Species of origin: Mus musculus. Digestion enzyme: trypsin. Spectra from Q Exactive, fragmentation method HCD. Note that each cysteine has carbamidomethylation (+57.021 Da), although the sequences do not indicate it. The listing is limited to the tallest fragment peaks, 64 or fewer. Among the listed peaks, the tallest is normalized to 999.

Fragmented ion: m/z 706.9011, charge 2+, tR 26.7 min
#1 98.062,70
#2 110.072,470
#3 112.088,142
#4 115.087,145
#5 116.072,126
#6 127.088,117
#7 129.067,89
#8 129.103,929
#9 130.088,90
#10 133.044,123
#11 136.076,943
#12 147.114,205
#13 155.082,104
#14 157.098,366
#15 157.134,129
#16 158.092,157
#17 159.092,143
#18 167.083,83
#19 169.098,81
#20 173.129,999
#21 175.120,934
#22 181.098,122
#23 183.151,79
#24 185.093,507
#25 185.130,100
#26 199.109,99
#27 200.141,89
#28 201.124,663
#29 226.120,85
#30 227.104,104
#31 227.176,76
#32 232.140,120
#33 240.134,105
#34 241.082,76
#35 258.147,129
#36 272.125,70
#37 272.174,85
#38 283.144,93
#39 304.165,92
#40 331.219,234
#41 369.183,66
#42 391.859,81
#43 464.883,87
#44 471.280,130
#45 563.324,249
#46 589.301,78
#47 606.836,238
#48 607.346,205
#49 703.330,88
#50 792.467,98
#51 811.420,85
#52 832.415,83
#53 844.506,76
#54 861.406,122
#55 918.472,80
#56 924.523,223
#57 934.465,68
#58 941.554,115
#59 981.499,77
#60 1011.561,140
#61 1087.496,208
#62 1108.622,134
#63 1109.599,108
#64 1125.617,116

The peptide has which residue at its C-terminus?
R, that is, arginine.

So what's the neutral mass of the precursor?
1411.788 Da [(m/z − 1.00728) × 2].

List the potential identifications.
SISPSPSAILERR 99%

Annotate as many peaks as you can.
{"112.088": "immonium R-NH3", "158.092": "y1-NH3", "173.129": "a2", "175.120": "y1", "201.124": "b2", "272.125": "internal SPS", "331.219": "y2", "471.280": "y8++", "563.324": "y10++", "606.836": "y11++", "844.506": "y7", "924.523": "y8-NH3", "941.554": "y8", "1011.561": "y9-NH3", "1108.622": "y10-NH3", "1125.617": "y10"}